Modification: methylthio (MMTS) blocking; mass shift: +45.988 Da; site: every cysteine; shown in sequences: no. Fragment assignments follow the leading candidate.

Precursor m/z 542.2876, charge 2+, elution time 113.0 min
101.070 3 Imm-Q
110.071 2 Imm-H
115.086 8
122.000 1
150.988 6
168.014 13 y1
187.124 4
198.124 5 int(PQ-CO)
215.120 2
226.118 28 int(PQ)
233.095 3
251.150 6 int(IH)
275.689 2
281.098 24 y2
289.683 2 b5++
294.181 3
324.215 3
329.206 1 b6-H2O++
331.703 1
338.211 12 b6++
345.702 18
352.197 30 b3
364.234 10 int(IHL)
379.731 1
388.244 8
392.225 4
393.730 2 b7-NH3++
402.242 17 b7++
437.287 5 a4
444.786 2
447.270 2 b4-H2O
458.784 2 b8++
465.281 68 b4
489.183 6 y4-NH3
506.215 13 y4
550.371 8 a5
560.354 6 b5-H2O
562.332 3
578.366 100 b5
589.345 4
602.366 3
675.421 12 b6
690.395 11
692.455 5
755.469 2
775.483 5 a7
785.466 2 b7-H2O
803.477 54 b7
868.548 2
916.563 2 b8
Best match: TIHLIPQLC (high, 99%)
Modified residues: only the fixed ones | Calculated mass: 1082.5617 Da | Mass error: -0.9 ppm | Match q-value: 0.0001 | Termini: one end was not made by the enzyme

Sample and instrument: Peptides were produced with trypsin as the protease. Spectra from LTQ Orbitrap Elite.